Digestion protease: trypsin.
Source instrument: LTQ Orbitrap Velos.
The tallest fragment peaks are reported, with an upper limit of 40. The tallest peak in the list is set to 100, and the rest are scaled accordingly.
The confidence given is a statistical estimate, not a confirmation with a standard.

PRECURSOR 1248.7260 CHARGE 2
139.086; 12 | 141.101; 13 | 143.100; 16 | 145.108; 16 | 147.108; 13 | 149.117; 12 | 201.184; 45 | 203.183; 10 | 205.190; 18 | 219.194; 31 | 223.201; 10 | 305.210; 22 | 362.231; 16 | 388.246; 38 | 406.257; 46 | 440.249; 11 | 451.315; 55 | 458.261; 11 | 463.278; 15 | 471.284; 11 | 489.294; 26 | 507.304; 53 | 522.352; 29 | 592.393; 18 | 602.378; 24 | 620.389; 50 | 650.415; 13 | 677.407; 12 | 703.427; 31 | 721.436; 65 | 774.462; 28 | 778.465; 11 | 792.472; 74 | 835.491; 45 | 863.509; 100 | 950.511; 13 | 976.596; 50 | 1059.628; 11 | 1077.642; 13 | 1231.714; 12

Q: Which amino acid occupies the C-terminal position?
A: Lysine (K)

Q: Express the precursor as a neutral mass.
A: Mass (neutral) 2495.437 Da, computed as (m/z − 1.00728) × 2.

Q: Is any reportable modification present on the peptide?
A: Yes, the following: an iTRAQ 8-plex tag on the N-terminus and an iTRAQ 8-plex tag on K20.

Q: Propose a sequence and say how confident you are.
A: [iTRAQ8plex]-TTLTAAITATLALDGGAQAK[iTRAQ8plex]
Match confidence: 0.95
Next best: none

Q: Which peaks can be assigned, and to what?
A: whole tag (305.210), b1 (406.257), y1 (451.315), b2-H2O (489.294), b2 (507.304), y2 (522.352), a3 (592.393), b3-H2O (602.378), b3 (620.389), y3 (650.415), b4-H2O (703.427), b4 (721.436), b5-H2O (774.462), y5 (778.465), b5 (792.472), y6 (835.491), b6 (863.509), y7 (950.511), b7 (976.596), b8-H2O (1059.628), b8 (1077.642), b10-H2O (1231.714)

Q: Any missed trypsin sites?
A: None were missed.

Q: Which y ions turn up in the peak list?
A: y1, y2, y3, y5, y6 and y7.